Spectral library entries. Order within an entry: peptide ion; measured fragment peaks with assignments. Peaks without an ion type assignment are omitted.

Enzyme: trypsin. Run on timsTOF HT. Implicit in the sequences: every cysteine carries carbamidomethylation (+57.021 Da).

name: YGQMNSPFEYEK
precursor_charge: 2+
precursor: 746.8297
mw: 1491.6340
peaks:
  349.151: 24  # b3
  439.219: 10  # y3
  480.194: 12  # b4
  568.261: 13  # y4
  577.210: 8  # b5-NH3
  594.237: 6  # b5
  656.778: 8  # y11-NH3 2+
  663.260: 4  # b6-H2O
  664.237: 12  # b6-NH3
  681.270: 5  # b6
  715.342: 4  # y5
  794.370: 2  # y6-H2O
  812.380: 53  # y6
  899.414: 31  # y7
  925.400: 5  # b8
  995.453: 3  # y8-H2O
  996.426: 2  # y8-NH3
  1013.459: 51  # y8
  1054.437: 4  # b9
  1144.493: 22  # y9
  1254.550: 23  # y10-H2O
  1272.552: 22  # y10
  1329.584: 8  # y11
  1492.643: 100  # prec
Estimated probability: 0.99

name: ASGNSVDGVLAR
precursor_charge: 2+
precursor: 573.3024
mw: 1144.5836
peaks:
  313.113: 5  # b4-NH3
  359.242: 8  # y3
  417.171: 5  # b5
  458.306: 6  # y4
  485.260: 8  # y10-H2O 2+
  499.216: 3  # b6-NH3
  515.328: 38  # y5
  564.295: 13  # prec-H2O 2+
  564.779: 9  # prec-NH3 2+
  614.252: 3  # b7-NH3
  630.357: 100  # y6
  729.424: 41  # y7
  816.457: 59  # y8
  900.425: 3  # b10
  930.502: 9  # y9
  969.520: 8  # y10-H2O
  970.503: 6  # y10-NH3
  987.514: 16  # y10
  1056.540: 6  # y11-H2O
  1057.549: 8  # y11-H2O M+1
  1074.560: 7  # y11
Estimated probability: 0.99